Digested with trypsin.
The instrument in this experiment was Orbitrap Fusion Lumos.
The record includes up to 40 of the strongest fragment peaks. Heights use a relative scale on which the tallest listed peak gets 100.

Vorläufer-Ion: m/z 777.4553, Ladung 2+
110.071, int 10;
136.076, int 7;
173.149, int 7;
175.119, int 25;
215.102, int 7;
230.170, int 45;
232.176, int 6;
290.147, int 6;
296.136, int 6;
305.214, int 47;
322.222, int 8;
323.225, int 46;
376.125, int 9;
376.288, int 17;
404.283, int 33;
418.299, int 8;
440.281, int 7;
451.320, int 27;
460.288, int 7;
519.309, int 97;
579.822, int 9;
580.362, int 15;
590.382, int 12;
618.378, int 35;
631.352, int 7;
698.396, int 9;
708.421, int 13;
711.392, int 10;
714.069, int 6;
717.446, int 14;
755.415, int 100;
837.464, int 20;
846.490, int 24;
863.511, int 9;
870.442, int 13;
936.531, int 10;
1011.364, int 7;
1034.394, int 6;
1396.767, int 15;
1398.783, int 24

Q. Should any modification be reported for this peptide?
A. Yes. Modification list: a TMTpro tag on the N-terminus, deamidation on N2 and a TMTpro tag on K8.

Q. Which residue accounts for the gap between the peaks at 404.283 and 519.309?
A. gap=115.026; residue=asparagine (N) with deamidation; residue mass=115.027

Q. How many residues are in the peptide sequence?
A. 8 amino acid residues.

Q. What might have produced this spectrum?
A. [TMTpro]-VN[Deamidated]VVEQEK[TMTpro]
How sure: 99%

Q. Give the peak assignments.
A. 451.320 y1 | 580.362 y2 | 708.421 y3 | 837.464 y4 | 936.531 y5 | 404.283 b1 | 519.309 b2 | 618.378 b3 | 717.446 b4 | 846.490 b5 | 376.288 a1 | 590.382 a3 | 215.102 int(N[Deamidated]V) | 305.214 intact tag